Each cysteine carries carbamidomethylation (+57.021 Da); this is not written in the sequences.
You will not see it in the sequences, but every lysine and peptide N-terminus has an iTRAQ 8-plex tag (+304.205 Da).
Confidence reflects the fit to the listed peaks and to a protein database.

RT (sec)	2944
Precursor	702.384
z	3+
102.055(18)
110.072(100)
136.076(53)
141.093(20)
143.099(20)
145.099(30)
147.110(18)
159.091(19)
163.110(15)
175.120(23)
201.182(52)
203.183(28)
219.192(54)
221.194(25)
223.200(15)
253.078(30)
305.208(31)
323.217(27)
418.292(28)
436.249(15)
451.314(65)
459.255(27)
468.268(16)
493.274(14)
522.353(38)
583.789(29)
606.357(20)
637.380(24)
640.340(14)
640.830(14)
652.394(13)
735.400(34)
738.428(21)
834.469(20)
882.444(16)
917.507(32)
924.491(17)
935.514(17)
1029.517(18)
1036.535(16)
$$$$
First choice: MGIEVTFVDATDAK - confident
Mods: only the fixed ones
Calculated monoisotopic mass: 2104.1336 Da
Explained intensity: 31%
Bonds covered: 11 of 13
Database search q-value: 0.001
Observed mass: 2104.130 Da
Order taken from the database: F7-V8, D9-A10
Fragment annotation:
ion	m/z
y1 +K	451.314
y2 +A	522.353
y3 +D	637.380
y4 +T	738.428
y6 +DA	924.491
b1 +M	436.249
b2 +G	493.274
b3 +I	606.357
b4 +E	735.400
b5 +V	834.469
b6 +T	935.514
b6-H2O	917.507
Imm-E	102.055

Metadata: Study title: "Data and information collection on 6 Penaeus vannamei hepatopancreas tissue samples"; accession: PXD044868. The biological material was derived from Penaeus vannamei. The sample: material: hepatopancreas; treatment: white spot syndrome virus infection; time: 12 h post infection. The enzyme used for digestion was trypsin. These spectra were measured on Q Exactive HF.